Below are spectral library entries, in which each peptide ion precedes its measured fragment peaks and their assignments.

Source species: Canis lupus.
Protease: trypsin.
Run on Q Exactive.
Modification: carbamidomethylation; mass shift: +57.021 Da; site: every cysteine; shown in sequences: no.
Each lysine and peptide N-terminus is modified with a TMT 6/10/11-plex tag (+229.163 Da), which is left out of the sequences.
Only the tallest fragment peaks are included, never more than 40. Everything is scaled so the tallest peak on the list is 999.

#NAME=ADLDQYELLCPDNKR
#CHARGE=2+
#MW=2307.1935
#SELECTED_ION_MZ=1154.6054
#mz	INTENSITY	assignment
2152.076	136
2151.098	83
1892.970	112	y13
1779.884	80	y12
1664.859	270	y11
1663.793	154	b12 13C
1662.787	108	b12
1647.851	148	y11-NH3
1536.816	119	y10
1450.711	121	b10
1373.743	129	y9
1290.679	218	b9
1244.696	199	y8
1177.596	221	b8
1146.095	504	p-NH3(2+)
1145.597	156	p-H2O(2+)
1131.606	159	y7
1076.549	126
1064.512	390	b7
1036.521	92	a7
1018.528	276	y6
1001.516	93
946.993	117	y13(2+)
935.467	169	b6
858.500	355	y5
841.476	159	y5-NH3
832.935	166	y11(2+)
824.426	103	y11-NH3(2+)
772.405	302	b5
646.421	988	y3
644.345	999	b4
629.396	234	y3-NH3
529.320	169	b3
416.234	955	b2
301.208	290	b1
273.212	176	a1
230.170	901	whole tag
204.086	90
175.119	376	y1
138.055	210
Posterior probability: 99%

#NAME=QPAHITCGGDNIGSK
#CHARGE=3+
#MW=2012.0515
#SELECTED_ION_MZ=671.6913
#mz	INTENSITY	assignment
1237.609	119	y10
1136.559	83	y9
976.529	141	y8
919.508	88	y7
877.504	60	b6
776.461	109	b5
747.472	124
690.830	240	b11(2+)
666.017	108	p-NH3(3+)
663.378	423	b4
635.383	84	a4
633.809	166	b10(2+)
633.415	156	y4
588.264	84
547.785	59	b8(2+)
526.319	604	b3
520.330	897	y3
510.771	62
505.730	67
498.322	72	a3
494.694	65
463.309	153	y2
449.190	329
439.258	176	b6(2+)
430.251	131	b6-H2O(2+)
388.735	142	b5(2+)
376.276	174	y1
363.165	64
358.229	336	b1
332.193	776	b4(2+)
330.235	60	a1
318.195	280
290.145	64
262.085	66	internal TC
248.180	86
230.171	409	whole tag
175.119	123
133.043	65	imm(C(cam))
112.087	100
110.071	999	imm(H)
Posterior probability: 99%

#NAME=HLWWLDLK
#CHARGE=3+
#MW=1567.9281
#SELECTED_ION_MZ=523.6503
#mz	INTENSITY	assignment
903.555	29	y5
852.475	36	b4
836.499	23
793.429	49
723.412	37
717.471	159	y4
679.426	34
666.392	230	b3
638.396	52	a3
604.386	330	y3
562.342	49
505.322	22
489.359	305	y2
480.313	394	b2
473.328	24
452.319	48	a2
426.739	52	b4(2+)
412.743	37
393.233	28
376.276	340	y1
367.229	335	b1
339.234	53	a1
333.699	104	b3(2+)
319.703	68
272.174	33
255.149	25
248.181	28
230.170	338	whole tag
229.117	25	internal LD
201.123	40	internal LD-CO
187.087	69
175.156	36
175.119	34
173.149	27
170.060	41
159.092	999	imm(W)
136.076	53
132.081	69
120.081	108
110.071	63	imm(H)
Posterior probability: 99%

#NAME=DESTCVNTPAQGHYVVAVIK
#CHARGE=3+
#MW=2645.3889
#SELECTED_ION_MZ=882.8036
#mz	INTENSITY	assignment
1608.828	116
1489.675	122	b12
1136.506	396	b8
1035.463	321	b7
1020.668	377	y7
994.472	129	b16(2+)
944.941	217	b15(2+)
921.418	257	b6
895.404	281	b14(2+)
877.128	152	p-NH3(3+)
857.603	491	y6
822.350	300	b5
813.874	262	b13(2+)
799.875	150
758.534	647	y5
755.947	190	y12(2+)
662.321	112	b4
660.380	151
659.466	604	y4
610.837	223
588.429	330	y3
568.759	110
564.357	211
561.273	122	b3
489.359	505	y2
463.241	178
376.276	805	y1
358.149	114	internal GHY
354.112	110
345.198	143	b1
301.129	139	internal HY
297.156	149	internal PAQ
248.181	123
230.170	918	whole tag
204.087	274
195.088	149	internal GH
168.066	214
167.093	182	internal GH-CO
138.055	444
110.071	999	imm(H)
Posterior probability: 99%

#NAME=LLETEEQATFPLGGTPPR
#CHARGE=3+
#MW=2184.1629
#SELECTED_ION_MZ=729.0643
#mz	INTENSITY	assignment
1226.645	84	b9-H2O
1183.516	99
1042.568	99	y10
944.514	200	b6
941.526	115	y9
939.435	97
852.412	149
815.472	291	b5
794.452	534	y8
753.435	222
697.398	113	y7
689.349	345
686.426	133	b4
652.387	161
585.389	171
584.315	195	y6
523.344	418
473.330	226
456.339	101	b2
376.276	449
369.223	122	y3
352.199	157	y3-NH3
343.254	148	b1
288.136	126
283.140	91
248.181	93
240.097	81
230.170	482	whole tag
221.129	99
217.082	119
211.144	80	internal PL
199.072	85
183.149	157	internal PL-CO
175.119	113	y1
136.076	345
120.081	999	imm(F)
110.071	159
102.055	371	imm(E)
101.071	196	imm(Q)
100.112	351
Posterior probability: 99%